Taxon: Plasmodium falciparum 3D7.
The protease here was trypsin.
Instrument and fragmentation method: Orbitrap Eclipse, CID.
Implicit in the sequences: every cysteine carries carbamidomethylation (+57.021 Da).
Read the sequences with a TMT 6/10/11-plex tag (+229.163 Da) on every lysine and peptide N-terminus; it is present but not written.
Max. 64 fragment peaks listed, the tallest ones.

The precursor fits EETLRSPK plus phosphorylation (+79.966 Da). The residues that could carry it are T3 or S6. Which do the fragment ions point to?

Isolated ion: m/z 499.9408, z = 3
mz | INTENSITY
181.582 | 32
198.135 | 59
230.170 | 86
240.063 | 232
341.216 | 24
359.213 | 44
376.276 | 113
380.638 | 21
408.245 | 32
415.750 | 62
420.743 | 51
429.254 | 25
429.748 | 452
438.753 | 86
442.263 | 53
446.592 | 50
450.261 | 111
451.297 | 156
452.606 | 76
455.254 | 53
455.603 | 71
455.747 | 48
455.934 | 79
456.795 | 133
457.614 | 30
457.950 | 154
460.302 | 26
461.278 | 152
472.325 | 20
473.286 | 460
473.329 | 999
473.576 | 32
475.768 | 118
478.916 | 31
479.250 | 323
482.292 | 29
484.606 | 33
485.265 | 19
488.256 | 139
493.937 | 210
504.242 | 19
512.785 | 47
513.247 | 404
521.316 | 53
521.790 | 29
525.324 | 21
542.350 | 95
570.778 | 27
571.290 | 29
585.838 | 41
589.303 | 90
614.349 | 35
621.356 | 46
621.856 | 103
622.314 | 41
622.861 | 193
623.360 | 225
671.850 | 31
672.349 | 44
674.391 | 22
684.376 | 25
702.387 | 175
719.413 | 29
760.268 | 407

Site: S6. Peptide: EETLRS[Phospho]PK. Judged by b5(2+) at 429.748, b3 at 589.303 and b4 at 702.387, the fit is to S6 and not to T3.

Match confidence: 99%
Fragment ions: 230.170 is cleaved tag, 359.213 is b1, 376.276 is y1, 420.743 is b5-18(2+), 429.748 is b5(2+), 456.795 is y6-98(2+), 473.329 is y2, 488.256 is b2, 493.937 is precursor-18(3+), 504.242 is b6-18(2+), 512.785 is b7-98(2+), 513.247 is b6(2+), 521.316 is y7-98(2+), 542.350 is y3-98, 571.290 is b3-18, 589.303 is b3, 622.314 is y3-18, 674.391 is a4, 684.376 is b4-18, 702.387 is b4